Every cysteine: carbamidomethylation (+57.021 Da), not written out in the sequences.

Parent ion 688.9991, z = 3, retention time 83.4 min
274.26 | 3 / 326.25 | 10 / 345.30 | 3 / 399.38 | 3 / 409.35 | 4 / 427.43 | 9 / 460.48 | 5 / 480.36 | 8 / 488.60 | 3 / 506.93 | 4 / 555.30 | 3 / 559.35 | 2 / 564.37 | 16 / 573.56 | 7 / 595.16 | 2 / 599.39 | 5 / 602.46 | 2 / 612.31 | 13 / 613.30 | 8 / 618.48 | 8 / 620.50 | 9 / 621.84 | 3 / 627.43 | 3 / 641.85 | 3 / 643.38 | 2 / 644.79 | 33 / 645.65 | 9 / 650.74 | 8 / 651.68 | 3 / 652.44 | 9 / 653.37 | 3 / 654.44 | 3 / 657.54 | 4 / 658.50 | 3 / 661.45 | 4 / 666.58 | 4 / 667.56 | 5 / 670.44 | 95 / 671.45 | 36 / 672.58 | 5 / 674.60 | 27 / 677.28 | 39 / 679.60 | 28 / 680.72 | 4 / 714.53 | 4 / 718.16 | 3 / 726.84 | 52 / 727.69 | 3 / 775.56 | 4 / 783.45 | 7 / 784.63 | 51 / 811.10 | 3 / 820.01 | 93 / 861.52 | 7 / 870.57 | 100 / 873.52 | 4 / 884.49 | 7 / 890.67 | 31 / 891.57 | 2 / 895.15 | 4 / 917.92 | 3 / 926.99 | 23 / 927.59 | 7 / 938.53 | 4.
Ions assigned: 870.57 (y15^2+) | 670.44 (y11^2+) | 820.01 (y14^2+) | 726.84 (y12^2+) | 784.63 (y13^2+) | 926.99 (y16^2+) | 564.37 (y9^2+) | 326.25 (b3) | 427.43 (b4) | 620.50 (y5) | 650.74 (y17^3+) | 480.36 (b5-H2O) | 783.45 (y6) | 884.49 (y7) | 938.53 (b9) | 602.46 (y5-H2O)
Matches:
1. DPLTADLPDDKTYMDNIK	confident, 99%
Matched intensity: 56% | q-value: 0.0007 | Protein: Phenylalanine--tRNA ligase alpha subunit (FRS2, P15625) | Position in protein: 284-301 | Organism: Saccharomyces cerevisiae | Precursor neutral mass: 2063.975 Da

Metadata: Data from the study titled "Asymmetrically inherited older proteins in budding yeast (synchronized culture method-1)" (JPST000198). This sample is of Saccharomyces cerevisiae origin. Recorded for this sample: material: mother cells; treatment: alpha-factor synchronization; time: one cell cycle after G1 release; fraction: fraction 1. Digestion of the proteins employed trypsin. Data acquired on LTQ Orbitrap. The fragment scans are low resolution (about ±0.5 m/z).